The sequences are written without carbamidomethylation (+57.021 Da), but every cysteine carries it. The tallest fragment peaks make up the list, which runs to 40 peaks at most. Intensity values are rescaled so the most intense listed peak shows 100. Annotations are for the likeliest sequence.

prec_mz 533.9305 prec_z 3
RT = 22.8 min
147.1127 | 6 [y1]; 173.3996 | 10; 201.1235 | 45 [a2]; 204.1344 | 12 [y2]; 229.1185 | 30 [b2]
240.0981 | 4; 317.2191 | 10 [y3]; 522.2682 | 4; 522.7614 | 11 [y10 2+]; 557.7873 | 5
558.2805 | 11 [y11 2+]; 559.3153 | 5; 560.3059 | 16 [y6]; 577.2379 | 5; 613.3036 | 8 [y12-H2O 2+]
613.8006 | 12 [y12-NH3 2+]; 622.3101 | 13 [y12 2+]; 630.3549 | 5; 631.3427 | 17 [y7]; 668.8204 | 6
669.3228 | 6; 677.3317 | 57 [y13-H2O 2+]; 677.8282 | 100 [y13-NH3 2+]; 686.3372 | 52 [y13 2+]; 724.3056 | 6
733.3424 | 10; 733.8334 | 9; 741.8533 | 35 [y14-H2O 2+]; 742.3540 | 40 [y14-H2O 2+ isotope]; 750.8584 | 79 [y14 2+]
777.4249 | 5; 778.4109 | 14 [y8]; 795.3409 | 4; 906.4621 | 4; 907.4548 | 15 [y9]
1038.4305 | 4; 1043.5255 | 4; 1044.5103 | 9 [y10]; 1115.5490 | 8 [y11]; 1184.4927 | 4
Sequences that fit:
1. VEQQAHEFAGGQ[+0.9840]LGK (prob. 95%)
Calculated monoisotopic mass: 1598.7689 Da
Precursor mass error: +0.5 ppm
Explained intensity: 85%
Bonds covered: 12 of 14
Source protein: 3-hydroxybutyryl-CoA dehydrogenase (fadB21, A0A0D8FYK9)
Residues: 163-177
Observed mass: 1598.770 Da

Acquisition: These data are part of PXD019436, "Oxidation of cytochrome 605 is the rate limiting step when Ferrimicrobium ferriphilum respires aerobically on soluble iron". Species sampled: Ferrimicrobium acidiphilum DSM 19497. Sample conditions: run type: fraction series; strain: DSM 19497; material: cells; fraction: basic reverse phase fraction 05. Protease for the digest: trypsin. Instrument and fragmentation method: Orbitrap Fusion, HCD.